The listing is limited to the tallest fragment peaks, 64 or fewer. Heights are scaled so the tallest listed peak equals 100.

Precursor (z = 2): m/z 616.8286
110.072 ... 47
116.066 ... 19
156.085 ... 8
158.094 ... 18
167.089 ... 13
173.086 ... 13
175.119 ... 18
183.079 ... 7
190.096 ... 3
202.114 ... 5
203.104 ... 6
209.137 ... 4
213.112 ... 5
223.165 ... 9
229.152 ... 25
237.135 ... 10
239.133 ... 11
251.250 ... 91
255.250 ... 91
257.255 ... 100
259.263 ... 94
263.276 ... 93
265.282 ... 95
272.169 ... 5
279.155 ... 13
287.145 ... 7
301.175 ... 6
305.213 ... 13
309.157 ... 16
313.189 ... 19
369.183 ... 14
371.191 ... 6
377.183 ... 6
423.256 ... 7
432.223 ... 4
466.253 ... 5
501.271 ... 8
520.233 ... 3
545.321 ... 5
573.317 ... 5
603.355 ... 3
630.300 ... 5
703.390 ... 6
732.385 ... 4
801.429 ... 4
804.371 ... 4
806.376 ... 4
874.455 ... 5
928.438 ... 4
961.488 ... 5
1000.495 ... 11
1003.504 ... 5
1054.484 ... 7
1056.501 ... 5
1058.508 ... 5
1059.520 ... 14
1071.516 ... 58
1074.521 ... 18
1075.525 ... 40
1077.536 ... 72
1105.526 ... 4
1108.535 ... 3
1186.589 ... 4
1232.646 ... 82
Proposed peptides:
1) [+304.2071]-GGPSEAASPR [very likely]
PTMs: a TMTpro tag on the N-terminus; Error: -4.5 ppm; Explained intensity: 12%; Bonds covered: 4 of 9; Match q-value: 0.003
Matched peaks: 175.119 is y1, 272.169 is y2, 501.271 is y5, 732.385 is b5, 874.455 is b7, 961.488 is b8, 158.094 is y1-NH3, 1232.646 is prec, 305.213 is intact tag

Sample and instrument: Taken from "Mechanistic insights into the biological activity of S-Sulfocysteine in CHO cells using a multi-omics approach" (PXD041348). The sample was taken from Cricetulus griseus. Digestion protease: trypsin. Spectra were acquired on timsTOF Pro.